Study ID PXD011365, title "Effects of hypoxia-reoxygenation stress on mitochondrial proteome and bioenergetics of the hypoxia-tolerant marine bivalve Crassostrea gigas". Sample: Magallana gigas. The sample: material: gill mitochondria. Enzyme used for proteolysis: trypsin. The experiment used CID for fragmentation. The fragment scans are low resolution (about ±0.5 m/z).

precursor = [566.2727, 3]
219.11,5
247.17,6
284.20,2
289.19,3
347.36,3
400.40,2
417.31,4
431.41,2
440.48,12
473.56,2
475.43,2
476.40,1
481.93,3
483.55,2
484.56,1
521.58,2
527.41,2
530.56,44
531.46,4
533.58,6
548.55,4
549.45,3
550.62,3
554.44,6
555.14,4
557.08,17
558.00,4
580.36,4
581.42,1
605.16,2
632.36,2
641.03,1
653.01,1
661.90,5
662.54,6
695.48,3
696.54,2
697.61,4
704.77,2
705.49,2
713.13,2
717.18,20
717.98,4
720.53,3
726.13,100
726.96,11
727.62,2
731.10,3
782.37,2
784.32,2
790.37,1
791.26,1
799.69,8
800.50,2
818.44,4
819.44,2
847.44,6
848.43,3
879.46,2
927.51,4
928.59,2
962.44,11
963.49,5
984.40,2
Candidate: VFGANKNSPSDYQGGR (confidence 0.99)
Chemical formula: C72H109N23O25
Cleavages seen: 9 of 15
Residues the ladder does not order: N5-S8, P9-S10, G14-R16
Marked peaks: 219.11 is a2; 247.17 is b2; 289.19 is y3; 417.31 is y4; 440.48 is y8++; 580.36 is y5; 581.42 is y5 isotope; 661.90 is y12++; 695.48 is y6; 696.54 is y6 isotope; 697.61 is y13++; 717.18 is y14-H2O++ or y14-NH3++; 726.13 is y14++; 799.69 is y15++; 818.44 is b8; 819.44 is b8 isotope